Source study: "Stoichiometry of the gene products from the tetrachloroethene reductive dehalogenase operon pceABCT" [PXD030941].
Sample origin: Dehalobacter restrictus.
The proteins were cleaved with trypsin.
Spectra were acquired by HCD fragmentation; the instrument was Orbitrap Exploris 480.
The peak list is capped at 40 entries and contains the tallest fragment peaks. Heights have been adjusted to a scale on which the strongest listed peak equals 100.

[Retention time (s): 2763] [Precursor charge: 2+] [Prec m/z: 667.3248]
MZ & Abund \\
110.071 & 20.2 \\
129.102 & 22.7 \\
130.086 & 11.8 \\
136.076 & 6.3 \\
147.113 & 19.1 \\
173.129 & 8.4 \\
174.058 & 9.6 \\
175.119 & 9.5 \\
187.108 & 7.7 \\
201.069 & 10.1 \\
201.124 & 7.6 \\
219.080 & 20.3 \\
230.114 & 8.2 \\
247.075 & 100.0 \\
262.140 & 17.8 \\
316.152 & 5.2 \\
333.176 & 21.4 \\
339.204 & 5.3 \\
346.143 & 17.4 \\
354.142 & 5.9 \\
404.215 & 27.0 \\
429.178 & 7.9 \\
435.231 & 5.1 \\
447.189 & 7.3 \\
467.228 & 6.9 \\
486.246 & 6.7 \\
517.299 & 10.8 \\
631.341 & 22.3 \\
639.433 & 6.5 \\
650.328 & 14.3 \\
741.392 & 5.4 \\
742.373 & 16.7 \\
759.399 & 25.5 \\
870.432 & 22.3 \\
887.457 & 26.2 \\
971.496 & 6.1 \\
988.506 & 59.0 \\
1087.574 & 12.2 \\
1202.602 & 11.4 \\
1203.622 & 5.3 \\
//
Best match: MDVTQQNLAAN(deam)K
Est. probability: 99%
Next best: n/a
Chemical formula: C54H92N16O21S | Precursor error: +0.5 ppm
Assignments: 247.08 b2; 988.51 y9; 404.22 y4; 887.46 y8; 759.40 y7; 129.10 y1-H2O; 631.34 y6; 870.43 y8-NH3; 333.18 y3; 219.08 a2; 147.11 y1; 262.14 y2; 346.14 b3; 742.37 y7-NH3; 1087.57 y10; 130.09 y1-NH3; 1202.60 y11; 517.30 y5; 173.13 int(VT-CO); 230.11 int(TQ); 429.18 b4-H2O; 201.12 int(VT); 447.19 b4; 486.25 y9-NH3²⁺; 316.15 y3-NH3